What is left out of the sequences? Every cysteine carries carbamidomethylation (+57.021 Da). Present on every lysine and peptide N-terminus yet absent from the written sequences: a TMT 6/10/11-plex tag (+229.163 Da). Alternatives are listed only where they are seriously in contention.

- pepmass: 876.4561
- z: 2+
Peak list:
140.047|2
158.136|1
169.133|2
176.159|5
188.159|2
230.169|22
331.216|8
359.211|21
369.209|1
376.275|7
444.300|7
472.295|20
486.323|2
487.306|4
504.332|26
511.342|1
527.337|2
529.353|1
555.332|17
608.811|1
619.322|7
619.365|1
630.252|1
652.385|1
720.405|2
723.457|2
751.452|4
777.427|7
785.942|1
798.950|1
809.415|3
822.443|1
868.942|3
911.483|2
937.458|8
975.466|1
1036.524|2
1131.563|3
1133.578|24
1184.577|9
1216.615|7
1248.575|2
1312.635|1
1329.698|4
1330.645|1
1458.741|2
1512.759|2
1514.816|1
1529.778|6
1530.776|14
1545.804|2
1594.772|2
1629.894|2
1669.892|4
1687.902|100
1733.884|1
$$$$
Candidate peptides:
#1 ELM[Oxidation]PVCGTDQK (prob. 0.99)
PTMs: oxidation on M3
Elemental formula: C68[13C]8H128N16[15N]2O24S2
Precursor error: -1.3 ppm
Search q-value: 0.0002
Taxon: Nematostella vectensis
Neutral mass: 1750.898 Da
Stretches of unproven order: none
Explained peaks:
m/z 230.169: intact tag
m/z 331.216: a1
m/z 359.211: b1
m/z 376.275: y1
m/z 444.300: a2
m/z 472.295: b2
m/z 486.323: y2-H2O
m/z 487.306: y2-NH3
m/z 504.332: y2
m/z 555.332: b3-CH4SO
m/z 619.365: y3
m/z 630.252: int. PVCGTD
m/z 652.385: b4-CH4SO
m/z 720.405: y4
m/z 751.452: b5-CH4SO
m/z 777.427: y5
m/z 911.483: b6-CH4SO
m/z 937.458: y6
m/z 1036.524: y7
m/z 1133.578: y8
m/z 1184.577: b9-CH4SO
m/z 1216.615: y9-CH4SO
m/z 1248.575: b9
m/z 1312.635: b10-CH4SO
m/z 1329.698: y10-CH4SO

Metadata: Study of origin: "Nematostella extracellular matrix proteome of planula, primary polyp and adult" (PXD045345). Sample species: Nematostella vectensis. enzyme=trypsin. Instrument: Q Exactive.